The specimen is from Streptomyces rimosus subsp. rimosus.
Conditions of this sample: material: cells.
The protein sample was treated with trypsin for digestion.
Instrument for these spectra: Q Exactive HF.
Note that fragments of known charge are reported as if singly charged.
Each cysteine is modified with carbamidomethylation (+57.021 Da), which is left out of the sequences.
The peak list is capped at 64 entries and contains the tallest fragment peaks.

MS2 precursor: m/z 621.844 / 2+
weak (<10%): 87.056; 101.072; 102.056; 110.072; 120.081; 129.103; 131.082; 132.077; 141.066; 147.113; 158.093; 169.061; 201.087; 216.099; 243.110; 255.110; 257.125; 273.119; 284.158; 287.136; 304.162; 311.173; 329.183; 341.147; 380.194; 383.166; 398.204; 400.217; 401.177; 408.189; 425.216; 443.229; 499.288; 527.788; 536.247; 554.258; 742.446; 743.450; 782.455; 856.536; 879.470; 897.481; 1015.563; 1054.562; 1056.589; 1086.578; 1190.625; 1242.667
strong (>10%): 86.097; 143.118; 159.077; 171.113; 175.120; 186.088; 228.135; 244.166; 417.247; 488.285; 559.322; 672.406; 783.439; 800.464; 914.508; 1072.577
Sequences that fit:
* GLGTNQIAALER - confident
Molecular formula: C52H91N17O18
Theoretical neutral mass: 1241.6728 Da
Share of listed intensity explained: 79%
Cleavages seen: 10 of 11
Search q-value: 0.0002
Protein: 30S ribosomal protein S13 (rpsM2, A0ABY3ZCX6)
Position in protein: 89-100
Protein's organism: Streptomyces rimosus
Order not shown by the fragments: G1-L2
Assigned peaks:
m/z 175.120: y1
m/z 304.162: y2
m/z 417.247: y3
m/z 488.285: y4
m/z 559.322: y5
m/z 672.406: y6
m/z 800.464: y7
m/z 914.508: y8
m/z 1015.563: y9
m/z 1072.577: y10
m/z 171.113: b2
m/z 228.135: b3
m/z 329.183: b4
m/z 443.229: b5
m/z 158.093: y1-NH3
m/z 287.136: y2-NH3
m/z 400.217: y3-NH3
m/z 782.455: y7-H2O
m/z 783.439: y7-NH3
m/z 897.481: y8-NH3
m/z 1054.562: y10-H2O
m/z 527.788: y10-H2O++
m/z 311.173: b4-H2O
m/z 425.216: b5-H2O
m/z 554.258: b6-NH3
m/z 143.118: a2
m/z 131.082: internal GT-CO
m/z 141.066: internal GT-H2O
m/z 159.077: internal GT
m/z 216.099: internal TN
m/z 243.110: internal NQ
m/z 255.110: internal GTN-H2O
m/z 273.119: internal GTN
m/z 401.177: internal GTNQ
m/z 86.097: immonium L/I
m/z 87.056: immonium N
m/z 101.072: immonium Q
m/z 102.056: immonium E